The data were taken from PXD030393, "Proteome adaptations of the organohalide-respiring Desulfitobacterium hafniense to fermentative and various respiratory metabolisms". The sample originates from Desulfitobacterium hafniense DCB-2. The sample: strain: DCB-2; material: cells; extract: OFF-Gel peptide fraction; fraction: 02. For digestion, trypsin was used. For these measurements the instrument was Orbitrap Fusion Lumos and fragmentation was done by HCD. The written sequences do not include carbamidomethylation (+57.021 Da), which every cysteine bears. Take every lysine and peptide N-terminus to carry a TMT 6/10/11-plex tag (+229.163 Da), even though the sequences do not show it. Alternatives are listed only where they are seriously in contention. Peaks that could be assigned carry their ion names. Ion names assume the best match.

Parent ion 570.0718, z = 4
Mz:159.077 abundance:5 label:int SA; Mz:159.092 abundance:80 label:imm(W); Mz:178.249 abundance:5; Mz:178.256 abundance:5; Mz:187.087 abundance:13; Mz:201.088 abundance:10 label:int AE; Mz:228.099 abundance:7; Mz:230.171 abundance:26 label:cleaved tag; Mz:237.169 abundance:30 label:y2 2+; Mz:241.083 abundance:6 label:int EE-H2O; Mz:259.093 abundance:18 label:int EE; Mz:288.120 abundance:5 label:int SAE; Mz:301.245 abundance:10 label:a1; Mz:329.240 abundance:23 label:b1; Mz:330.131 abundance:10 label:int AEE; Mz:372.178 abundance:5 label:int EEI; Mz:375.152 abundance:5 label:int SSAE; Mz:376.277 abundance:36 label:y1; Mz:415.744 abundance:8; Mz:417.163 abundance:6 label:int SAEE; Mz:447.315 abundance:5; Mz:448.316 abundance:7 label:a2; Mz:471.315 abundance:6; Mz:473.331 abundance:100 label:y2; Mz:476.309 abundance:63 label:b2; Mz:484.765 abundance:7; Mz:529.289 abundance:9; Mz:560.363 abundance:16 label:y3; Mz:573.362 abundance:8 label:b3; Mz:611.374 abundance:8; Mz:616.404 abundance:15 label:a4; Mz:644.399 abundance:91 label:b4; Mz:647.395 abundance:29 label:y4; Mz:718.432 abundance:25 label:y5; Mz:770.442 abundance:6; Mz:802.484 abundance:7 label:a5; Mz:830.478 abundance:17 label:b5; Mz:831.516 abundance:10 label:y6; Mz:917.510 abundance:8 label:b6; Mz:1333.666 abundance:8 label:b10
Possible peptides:
* VFPAWSSAEEILASSPK: very high
Modified residues: only the fixed ones; Calculated monoisotopic mass: 2276.2458 Da; Mass error: +5.4 ppm; Share of listed intensity explained: 90%; Bonds covered: 13 of 16; Source protein: Carbamoyl phosphate synthase small chain (carA, B8FT11); Protein's organism: Desulfitobacterium hafniense; Precursor neutral mass: 2276.258 Da; Residues the ladder does not order: S7-E10